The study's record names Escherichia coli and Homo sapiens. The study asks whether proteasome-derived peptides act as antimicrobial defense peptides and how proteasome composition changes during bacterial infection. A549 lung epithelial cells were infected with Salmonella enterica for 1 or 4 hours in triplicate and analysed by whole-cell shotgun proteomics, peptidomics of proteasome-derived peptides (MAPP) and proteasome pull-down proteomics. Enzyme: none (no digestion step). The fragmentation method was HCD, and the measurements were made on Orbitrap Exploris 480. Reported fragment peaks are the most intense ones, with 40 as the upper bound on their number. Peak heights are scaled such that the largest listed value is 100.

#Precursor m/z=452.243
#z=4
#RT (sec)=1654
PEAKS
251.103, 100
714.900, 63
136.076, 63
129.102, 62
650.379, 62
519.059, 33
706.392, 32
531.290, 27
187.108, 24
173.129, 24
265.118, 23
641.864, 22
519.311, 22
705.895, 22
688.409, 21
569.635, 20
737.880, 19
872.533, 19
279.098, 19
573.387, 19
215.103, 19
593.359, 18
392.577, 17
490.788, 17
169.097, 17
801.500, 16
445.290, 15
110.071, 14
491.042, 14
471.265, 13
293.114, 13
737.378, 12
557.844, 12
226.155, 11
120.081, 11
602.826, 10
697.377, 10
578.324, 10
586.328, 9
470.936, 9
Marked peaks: 129.102 is y1-H2O, 136.076 is imm. Y, 187.108 is a2, 215.103 is b2, 251.103 is internal DY-CO, 265.118 is internal YE-CO, 279.098 is internal DY, 293.114 is internal YE, 445.290 is y4, 531.290 is y14+++, 557.844 is y10++, 569.635 is y15+++, 573.387 is y5, 593.359 is y11++, 641.864 is y12-NH3++, 650.379 is y12++, 688.409 is y6, 705.895 is y13-H2O++, 706.392 is y13-NH3++, 714.900 is y13++, 801.500 is y7, 872.533 is y8
Proposed peptide: VDYENANKALDKARAK, probability 99%
Modified residues: none
Formula: C77H128N24O26
Calculated monoisotopic mass: 1804.9432 Da
Explained intensity: 72%
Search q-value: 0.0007
Species: Homo sapiens
Order not fixed by the main ion series: N7-K8, A13-K16